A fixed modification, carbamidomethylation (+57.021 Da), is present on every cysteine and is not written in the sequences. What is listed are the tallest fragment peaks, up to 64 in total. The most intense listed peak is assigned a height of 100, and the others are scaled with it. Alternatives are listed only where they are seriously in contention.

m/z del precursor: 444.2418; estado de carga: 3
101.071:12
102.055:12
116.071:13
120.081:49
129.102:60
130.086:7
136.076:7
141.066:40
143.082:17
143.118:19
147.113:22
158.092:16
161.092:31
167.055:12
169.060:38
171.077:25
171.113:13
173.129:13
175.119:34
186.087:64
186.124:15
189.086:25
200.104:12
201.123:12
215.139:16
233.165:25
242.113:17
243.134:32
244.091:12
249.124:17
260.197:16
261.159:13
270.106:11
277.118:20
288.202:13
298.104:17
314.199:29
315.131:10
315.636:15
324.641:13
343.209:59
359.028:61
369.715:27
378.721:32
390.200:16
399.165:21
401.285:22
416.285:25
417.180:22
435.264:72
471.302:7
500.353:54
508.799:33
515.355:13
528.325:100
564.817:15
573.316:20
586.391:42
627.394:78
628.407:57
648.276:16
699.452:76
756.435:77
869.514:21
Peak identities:
175.119  y1 +R
343.209  y3 +PA
471.302  y4 +K
528.325  y5 +G
627.394  y6 +V
314.199  y6++
756.435  y7 +E
378.721  y7++
869.514  y8 +I
435.264  y8++
508.799  y9++ +F
573.316  y10++ +E
186.087  b2 +AN
315.131  b3 +E
369.715  y7-H2O++
169.060  b2-NH3
298.104  b3-NH3
158.092  a2
186.124  internal GK
215.139  internal IE-CO
233.165  internal FI-CO
243.134  internal IE
244.091  internal NE
249.124  internal EF-CO
261.159  internal FI
277.118  internal EF
390.200  internal EFI
102.055  immonium E
120.081  immonium F
Leading candidate: ANEFIEVGKPAR (secure)
Formula: C59H95N17O18 | Theoretical neutral mass: 1329.7041 Da | From protein: Eukaryotic translation initiation factor 3 subunit A (100116055, A0A7M7GFH7) | Residues: 15-26 | Organism: Nasonia vitripennis | Residues the ladder does not order: A1-N2, P10-A11
Likely co-fragmented peptide: DM[Oxidation]RQTVAVGVIK [z=3] - y1 147.113, y2 260.197, y4 416.285, y5 515.355, y6 586.391, b5 648.276

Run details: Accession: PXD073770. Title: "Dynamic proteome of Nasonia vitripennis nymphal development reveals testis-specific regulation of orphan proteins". Species: Nasonia vitripennis. Peptides were produced with trypsin as the protease. The instrument used was Q Exactive HF.